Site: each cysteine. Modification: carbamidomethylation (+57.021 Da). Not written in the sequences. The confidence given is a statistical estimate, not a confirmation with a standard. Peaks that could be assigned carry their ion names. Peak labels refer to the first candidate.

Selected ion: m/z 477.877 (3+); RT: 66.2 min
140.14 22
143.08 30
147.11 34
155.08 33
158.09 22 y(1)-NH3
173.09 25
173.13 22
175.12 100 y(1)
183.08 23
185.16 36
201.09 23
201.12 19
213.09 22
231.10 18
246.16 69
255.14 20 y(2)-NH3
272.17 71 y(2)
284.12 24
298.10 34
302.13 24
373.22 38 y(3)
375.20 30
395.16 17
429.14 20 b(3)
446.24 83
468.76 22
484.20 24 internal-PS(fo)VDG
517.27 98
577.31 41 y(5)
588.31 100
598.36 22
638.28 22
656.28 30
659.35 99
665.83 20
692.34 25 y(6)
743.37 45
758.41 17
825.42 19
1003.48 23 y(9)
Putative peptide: MCHPS(fo)VDGFTPR, probability 85%; alternatively anything else, probability 15%
Modified residues: formylation on S5
Molecular formula: C60H90N18O19S2
Intensity explained: 26%
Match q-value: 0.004
Protein: Carbamoyl-phosphate synthase [ammonia], mitochondrial (Cps1, P07756)
Taxon: Rattus norvegicus
Observed mass: 1430.609 Da

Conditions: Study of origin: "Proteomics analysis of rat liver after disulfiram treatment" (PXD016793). The specimen is from Rattus norvegicus. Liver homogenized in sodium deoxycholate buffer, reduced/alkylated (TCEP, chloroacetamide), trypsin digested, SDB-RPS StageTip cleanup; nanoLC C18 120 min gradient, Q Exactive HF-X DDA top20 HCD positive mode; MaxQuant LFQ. Experimental condition: strain: Sprague-Dawley; material: liver; treatment: none (standard diet alone); dose: 0 mg/kg body weight; medium: standard diet; time: 12 weeks. The digestion used trypsin. Note that fragmentation was by HCD.